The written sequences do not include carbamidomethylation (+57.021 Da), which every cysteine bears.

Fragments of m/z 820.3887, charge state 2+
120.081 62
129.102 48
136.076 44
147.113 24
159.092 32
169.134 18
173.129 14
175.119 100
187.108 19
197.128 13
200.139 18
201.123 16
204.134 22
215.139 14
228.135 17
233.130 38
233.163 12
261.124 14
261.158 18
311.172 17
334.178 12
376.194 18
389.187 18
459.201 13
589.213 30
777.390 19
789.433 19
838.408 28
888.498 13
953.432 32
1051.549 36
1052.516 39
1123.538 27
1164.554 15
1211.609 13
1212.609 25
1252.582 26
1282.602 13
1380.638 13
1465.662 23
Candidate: SDRDDYVSIIWDR [90%]
PTMs: none | Elemental formula: C71H106N20O25 | Precursor mass error: -0.6 ppm | Intensity explained: 33% | Cleavages seen: 5 of 12 | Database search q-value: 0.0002 | Source protein: Metalloendopeptidase (MEP1B, A0A8V0XBQ7) | Location: 169-181
Fragment matches:
Imm-Y	136.076
Imm-W	159.092
y1	175.119
y3-17	459.201
b5	589.213
y6	789.433
y7	888.498
y8	1051.549
b10	1164.554
b12	1465.662

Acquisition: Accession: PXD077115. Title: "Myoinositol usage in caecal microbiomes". The sample was prepared from Gallus gallus. Digestion: trypsin. How were the spectra acquired? On Q Exactive HF, using HCD.